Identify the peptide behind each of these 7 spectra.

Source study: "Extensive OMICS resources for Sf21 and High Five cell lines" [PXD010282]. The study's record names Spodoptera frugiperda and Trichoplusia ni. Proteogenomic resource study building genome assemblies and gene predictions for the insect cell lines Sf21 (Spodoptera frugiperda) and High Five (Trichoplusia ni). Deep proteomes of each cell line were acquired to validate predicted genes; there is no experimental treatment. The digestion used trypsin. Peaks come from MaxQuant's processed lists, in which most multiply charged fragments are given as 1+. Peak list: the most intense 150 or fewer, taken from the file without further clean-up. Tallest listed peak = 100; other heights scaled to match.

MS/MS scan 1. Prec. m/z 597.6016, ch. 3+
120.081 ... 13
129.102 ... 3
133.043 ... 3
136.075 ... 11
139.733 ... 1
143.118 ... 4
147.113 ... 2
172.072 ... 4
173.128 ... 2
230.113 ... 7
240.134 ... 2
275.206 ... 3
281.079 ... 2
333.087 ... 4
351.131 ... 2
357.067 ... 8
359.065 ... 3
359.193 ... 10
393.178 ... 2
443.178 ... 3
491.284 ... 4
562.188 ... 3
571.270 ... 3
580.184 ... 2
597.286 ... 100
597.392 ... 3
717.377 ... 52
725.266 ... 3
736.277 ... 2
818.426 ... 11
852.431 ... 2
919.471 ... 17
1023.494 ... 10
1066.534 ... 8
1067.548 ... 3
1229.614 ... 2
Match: N[Deamidated]GC[Carbamidomethyl]TQYFTTPESEKK (0.95)
Intensity explained: 52% | Protein: Myosin heavy chain 95F isoform X1 (LOC113500466, A0A7E5W9C5) | Species: Trichoplusia ni
Identified fragments: 120.081 imm(F); 129.102 y1-H2O; 133.043 imm(C(cam)); 136.075 imm(Y); 147.113 y1; 230.113 int TQ; 275.206 y2; 333.087 b3; 359.193 y6^2; 393.178 int TQY; 443.178 int PESE; 491.284 y4; 562.188 b5; 571.270 int PESEK; 717.377 y6; 725.266 b6; 818.426 y7; 919.471 y8; 1066.534 y9; 1229.614 y10

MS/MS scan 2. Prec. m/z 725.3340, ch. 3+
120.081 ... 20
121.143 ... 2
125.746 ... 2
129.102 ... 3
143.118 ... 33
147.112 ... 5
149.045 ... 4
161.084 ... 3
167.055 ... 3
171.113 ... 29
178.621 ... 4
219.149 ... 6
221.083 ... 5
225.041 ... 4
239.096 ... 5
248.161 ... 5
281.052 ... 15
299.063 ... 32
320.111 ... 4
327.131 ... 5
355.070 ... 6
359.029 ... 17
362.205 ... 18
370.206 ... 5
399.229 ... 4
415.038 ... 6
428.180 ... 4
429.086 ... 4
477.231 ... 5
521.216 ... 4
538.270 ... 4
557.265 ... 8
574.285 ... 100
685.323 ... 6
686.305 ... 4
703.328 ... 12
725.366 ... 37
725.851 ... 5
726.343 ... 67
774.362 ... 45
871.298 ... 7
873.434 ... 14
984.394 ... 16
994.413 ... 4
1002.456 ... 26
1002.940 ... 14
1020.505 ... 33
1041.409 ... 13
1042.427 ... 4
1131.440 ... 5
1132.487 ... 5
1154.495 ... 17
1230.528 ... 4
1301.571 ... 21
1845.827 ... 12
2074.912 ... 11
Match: VASAN[Deamidated]DDHETIFVAEPDNTK (0.85)
Intensity explained: 60% | Protein: Dolichyl-diphosphooligosaccharide--protein glycosyltransferase subunit 2 (LOC113496346, A0A7E5VSK8) | Species: Trichoplusia ni
Identified fragments: 120.081 imm(F); 129.102 y1-H2O; 143.118 a2; 147.112 y1; 171.113 b2; 248.161 y2; 327.131 int PDN; 362.205 y3; 428.180 int PDNT; 477.231 y4; 521.216 b10^2; 557.265 y5-NH3; 574.285 y5; 685.323 y6-H2O; 686.305 y6-NH3; 703.328 y6; 774.362 y7; 873.434 y8; 1002.456 y18^2; 1020.505 y9; 1041.409 b10; 1154.495 b11; 1301.571 b12; 1845.827 y16; 2074.912 y19

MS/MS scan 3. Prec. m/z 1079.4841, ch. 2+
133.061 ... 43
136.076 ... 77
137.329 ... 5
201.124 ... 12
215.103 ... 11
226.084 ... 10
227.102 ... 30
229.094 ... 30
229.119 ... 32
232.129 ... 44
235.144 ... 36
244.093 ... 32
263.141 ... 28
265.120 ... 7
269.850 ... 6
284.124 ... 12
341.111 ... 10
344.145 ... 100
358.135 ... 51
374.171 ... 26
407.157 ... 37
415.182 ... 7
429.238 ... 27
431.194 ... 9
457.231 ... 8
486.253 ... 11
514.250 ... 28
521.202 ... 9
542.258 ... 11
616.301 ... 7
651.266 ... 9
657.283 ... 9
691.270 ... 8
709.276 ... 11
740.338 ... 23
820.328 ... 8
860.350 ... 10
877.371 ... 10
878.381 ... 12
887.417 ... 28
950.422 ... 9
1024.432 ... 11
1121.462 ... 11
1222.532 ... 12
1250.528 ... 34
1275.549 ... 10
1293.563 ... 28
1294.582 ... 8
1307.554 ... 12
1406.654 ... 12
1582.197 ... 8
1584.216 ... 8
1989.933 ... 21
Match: VEDLGPEFGYDALNNEYVN (0.99)
Intensity explained: 75%
Identified fragments: 133.061 y1; 136.076 imm(Y); 201.124 a2; 215.103 y2-NH3; 226.084 int NE-H2O; 227.102 int PE; 229.094 int NN; 229.119 b2; 232.129 y2; 235.144 int YV-CO; 244.093 int NE; 263.141 int YV; 284.124 int GPE; 344.145 b3; 358.135 int NNE; 374.171 int PEF; 407.157 int NEY; 415.182 int EDLG; 429.238 a4; 431.194 int GPEF; 457.231 b4; 486.253 a5; 514.250 b5; 521.202 int NNEY; 887.417 b8; 1222.532 b11; 1275.549 b12-H2O; 1293.563 b12; 1406.654 b13

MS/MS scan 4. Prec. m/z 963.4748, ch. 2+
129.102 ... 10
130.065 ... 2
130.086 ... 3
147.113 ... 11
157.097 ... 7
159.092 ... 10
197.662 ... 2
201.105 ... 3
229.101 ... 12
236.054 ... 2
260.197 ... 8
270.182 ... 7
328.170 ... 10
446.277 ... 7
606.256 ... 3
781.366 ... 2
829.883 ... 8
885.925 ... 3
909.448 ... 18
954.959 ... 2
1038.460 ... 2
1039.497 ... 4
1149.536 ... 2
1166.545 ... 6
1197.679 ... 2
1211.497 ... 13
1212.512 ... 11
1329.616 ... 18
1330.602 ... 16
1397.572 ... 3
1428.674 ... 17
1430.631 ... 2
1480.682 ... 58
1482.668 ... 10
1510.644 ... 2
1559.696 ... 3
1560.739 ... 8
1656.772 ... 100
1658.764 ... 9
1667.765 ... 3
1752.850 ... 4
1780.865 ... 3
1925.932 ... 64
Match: GVLPMVYQEPAASDWLK and a sodium ion in place of a proton (+21.982 Da), position not fixed by the fragments (0.90)
Protein: Pyruvate kinase (LOC113500423, A0A7E5W8P4) | Species: Trichoplusia ni
Identified fragments: 129.102 a2; 130.086 y1-NH3; 147.113 y1; 157.097 b2; 159.092 imm(W); 201.105 int PM-CO; 229.101 int PM; 260.197 y2; 270.182 b3; 328.170 int PMV; 446.277 y3; 909.448 y8; 954.959 precursor-NH3^2; 1166.545 y10; 1329.616 y11; 1428.674 y12; 1480.682 b14; 1656.772 y14

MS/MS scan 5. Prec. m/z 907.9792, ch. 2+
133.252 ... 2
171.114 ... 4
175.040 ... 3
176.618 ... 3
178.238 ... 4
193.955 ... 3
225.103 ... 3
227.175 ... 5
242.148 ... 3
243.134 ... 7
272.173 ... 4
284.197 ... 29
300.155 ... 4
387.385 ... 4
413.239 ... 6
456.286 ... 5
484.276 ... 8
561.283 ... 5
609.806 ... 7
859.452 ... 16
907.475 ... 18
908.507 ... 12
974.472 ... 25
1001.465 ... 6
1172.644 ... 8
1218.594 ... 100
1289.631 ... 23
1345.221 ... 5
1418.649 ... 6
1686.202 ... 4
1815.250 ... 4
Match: GLILEAPFN[Deamidated]NLADEVAK (0.85)
Intensity explained: 69%
Identified fragments: 171.114 b2; 227.175 int LI; 243.134 int LE; 284.197 b3; 300.155 int LAD; 561.283 y5; 609.806 y11^2; 859.452 y8; 974.472 y9; 1218.594 y11; 1289.631 y12; 1418.649 y13

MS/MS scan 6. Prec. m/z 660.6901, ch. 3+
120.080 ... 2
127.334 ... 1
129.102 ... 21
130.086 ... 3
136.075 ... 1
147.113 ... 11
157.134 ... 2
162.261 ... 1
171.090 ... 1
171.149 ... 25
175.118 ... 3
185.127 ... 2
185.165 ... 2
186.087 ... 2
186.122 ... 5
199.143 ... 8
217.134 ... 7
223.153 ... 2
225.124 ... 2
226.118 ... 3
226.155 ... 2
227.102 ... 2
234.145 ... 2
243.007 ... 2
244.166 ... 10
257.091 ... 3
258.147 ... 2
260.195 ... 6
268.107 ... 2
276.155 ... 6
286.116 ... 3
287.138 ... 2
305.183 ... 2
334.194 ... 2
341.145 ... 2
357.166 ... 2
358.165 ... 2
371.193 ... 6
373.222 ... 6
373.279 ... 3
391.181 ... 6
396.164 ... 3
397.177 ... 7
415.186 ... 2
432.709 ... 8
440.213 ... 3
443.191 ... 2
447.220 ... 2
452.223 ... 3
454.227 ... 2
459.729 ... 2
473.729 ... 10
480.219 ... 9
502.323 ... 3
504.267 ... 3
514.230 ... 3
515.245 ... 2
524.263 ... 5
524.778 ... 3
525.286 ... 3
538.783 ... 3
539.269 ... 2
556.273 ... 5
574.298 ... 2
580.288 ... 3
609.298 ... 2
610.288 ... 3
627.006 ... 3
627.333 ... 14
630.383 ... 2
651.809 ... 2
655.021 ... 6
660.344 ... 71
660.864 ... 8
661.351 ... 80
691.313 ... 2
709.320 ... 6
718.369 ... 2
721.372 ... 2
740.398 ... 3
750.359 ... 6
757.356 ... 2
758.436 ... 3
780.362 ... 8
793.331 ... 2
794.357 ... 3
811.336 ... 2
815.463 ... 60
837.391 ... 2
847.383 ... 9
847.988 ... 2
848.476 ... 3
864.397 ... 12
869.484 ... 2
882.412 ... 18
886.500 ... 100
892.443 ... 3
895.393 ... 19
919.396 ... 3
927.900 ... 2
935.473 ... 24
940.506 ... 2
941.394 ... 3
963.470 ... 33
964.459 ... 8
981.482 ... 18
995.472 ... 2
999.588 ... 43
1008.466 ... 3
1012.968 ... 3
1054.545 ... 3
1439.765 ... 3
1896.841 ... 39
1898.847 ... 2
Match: [Formyl]-AWAGKPENVLAGQQELIK (0.90)
Intensity explained: 45%
Identified fragments: 129.102 y1-H2O; 130.086 y1-NH3; 147.113 y1; 157.134 int LA-CO; 185.127 int LA; 186.087 int GQ; 186.122 int GK; 226.155 int KP; 227.102 int PE; 260.195 y2; 268.107 b2-H2O; 286.116 b2; 341.145 int PEN; 371.193 int QEL; 373.279 y3; 396.164 b4-H2O; 432.709 b8-H2O^2; 440.213 int PENV; 443.191 int GQQE; 502.323 y4; 524.263 b5-H2O; 538.783 b10-H2O^2; 539.269 b10-NH3^2; 574.298 b11-H2O^2; 630.383 y5; 655.021 precursor-NH3^3; 750.359 b7-H2O; 758.436 y6; 815.463 y7; 847.988 y16^2; 864.397 b8-H2O; 869.484 y8-NH3; 882.412 b8; 886.500 y8; 963.470 b9-H2O; 964.459 b9-NH3; 981.482 b9; 999.588 y9

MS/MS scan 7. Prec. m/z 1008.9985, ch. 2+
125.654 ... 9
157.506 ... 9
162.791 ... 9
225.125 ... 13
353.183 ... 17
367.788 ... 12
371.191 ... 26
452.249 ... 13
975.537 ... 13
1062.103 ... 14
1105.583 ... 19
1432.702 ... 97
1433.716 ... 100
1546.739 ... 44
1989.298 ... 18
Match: ELQVNPDDMLVLQSC[Carbamidomethyl]VR at M+1 (0.90)
Intensity explained: 79% | Protein: Centromere protein I-like (LOC113493137, A0A7E5VES4) | Species: Trichoplusia ni
Identified fragments: 225.125 b2-H2O; 353.183 b3-H2O; 371.191 b3; 452.249 b4-H2O; 1105.583 y9; 1432.702 y12; 1433.716 y12+i; 1546.739 y13